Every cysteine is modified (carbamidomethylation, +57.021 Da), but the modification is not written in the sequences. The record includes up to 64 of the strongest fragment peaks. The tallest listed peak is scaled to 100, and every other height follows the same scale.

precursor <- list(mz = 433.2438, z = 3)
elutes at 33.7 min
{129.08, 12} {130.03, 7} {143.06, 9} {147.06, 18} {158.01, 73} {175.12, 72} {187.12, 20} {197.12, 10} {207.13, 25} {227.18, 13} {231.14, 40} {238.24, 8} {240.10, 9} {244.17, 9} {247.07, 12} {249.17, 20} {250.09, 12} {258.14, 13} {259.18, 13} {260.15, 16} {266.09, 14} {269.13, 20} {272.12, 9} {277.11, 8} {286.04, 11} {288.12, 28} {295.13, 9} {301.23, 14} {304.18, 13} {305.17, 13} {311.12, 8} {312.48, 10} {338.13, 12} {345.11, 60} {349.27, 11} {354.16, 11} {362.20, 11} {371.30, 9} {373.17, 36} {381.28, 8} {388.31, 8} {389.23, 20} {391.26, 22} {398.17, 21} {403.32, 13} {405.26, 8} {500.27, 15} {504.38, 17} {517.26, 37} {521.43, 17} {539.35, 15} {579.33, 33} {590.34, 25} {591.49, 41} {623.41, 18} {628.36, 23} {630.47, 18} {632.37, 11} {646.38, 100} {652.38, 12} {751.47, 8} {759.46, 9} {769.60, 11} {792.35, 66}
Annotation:
* 646.38 = y5
* 517.26 = y4
* 391.26 = b7++
* 389.23 = y3
* 147.06 = y1
* 539.35 = b5
* 500.27 = y4-NH3
* 266.09 = b2
* 258.14 = y2-H2O
* 129.08 = y1-H2O
* 652.38 = b6
* 349.27 = b3-H2O
* 759.46 = y6
* 238.24 = a2
Interpretation: KHTATIEQLEK
How sure: confident, 99%
PTMs: none; Theoretical neutral mass: 1296.7038 Da; Mass error: +4.5 ppm; Matched intensity: 24%; Bonds covered: 6 of 10; Observed mass: 1296.710 Da; Order not fixed by the main ion series: K1-H2, T3-T5, L9-E10

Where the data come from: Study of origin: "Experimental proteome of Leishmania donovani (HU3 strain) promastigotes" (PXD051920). The sample was obtained from Leishmania donovani. Sample conditions: strain: HU3; material: promastigote cells; time: mid-logarithmic growth phase; medium: RPMI with 10% fetal bovine serum and hemin. Proteins were proteolysed with trypsin. Instrument for these spectra: LTQ Orbitrap Velos. MS2 resolution: low (0.5 m/z tolerance).